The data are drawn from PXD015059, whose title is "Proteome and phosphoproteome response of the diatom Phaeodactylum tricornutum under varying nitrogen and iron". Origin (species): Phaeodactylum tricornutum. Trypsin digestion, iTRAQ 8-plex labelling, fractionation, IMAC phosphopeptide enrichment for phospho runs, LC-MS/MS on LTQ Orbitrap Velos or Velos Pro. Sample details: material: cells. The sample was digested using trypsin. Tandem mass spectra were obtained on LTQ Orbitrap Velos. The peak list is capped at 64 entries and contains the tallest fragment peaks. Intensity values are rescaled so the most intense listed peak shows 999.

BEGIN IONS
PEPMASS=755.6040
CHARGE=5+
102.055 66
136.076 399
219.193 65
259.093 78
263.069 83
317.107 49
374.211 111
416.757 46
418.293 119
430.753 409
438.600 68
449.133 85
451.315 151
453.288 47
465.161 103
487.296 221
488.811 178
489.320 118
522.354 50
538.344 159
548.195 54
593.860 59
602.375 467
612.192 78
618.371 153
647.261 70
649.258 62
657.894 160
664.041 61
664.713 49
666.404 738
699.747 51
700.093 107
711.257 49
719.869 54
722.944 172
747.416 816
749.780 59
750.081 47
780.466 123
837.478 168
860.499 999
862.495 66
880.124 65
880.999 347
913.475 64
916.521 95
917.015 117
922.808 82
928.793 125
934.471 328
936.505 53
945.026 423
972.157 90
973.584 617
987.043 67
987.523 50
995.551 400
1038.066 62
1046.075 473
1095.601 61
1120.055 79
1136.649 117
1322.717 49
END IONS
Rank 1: (itraq8)-LAEEIIYGEDM(ox)VTTGASNDIQQVANIAK(itraq8)R
Confidence in the match: confident
PTMs: an iTRAQ 8-plex tag on the N-terminus, oxidation on M11 and an iTRAQ 8-plex tag on K28 | Precursor error: +1.8 ppm | Bonds covered: 21 of 28 | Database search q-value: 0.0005 | Protein match: AAA+ ATPase domain-containing protein (PHATRDRAFT_17504, B7FPI1) | Protein positions: 521-549 | Organism: Phaeodactylum tricornutum
Peak annotations:
E immonium: 102.055
Y immonium: 136.076
internal EE: 259.093
internal DM(ox): 263.069
internal SND: 317.107
b1: 418.293
internal GEDM(ox): 449.133
y5++: 453.288
internal YGED: 465.161
y6++: 488.811
y7++: 538.344
y8-NH3++: 593.860
y8++: 602.375
b3: 618.371
y9-NH3++: 657.894
y16+++: 664.041
y9++: 666.404
y10++: 722.944
b4: 747.416
y11++: 780.466
y12++: 837.478
b5: 860.499
y22+++: 880.124
y13++: 880.999
y14++: 916.521
y14++ M+1: 917.015
y23+++: 934.471
y15-NH3++: 936.505
y15++: 945.026
y24+++: 972.157
b6: 973.584
y16-NH3++: 987.043
y16++: 995.551
y17++: 1046.075
y18++: 1095.601
b7: 1136.649
b9: 1322.717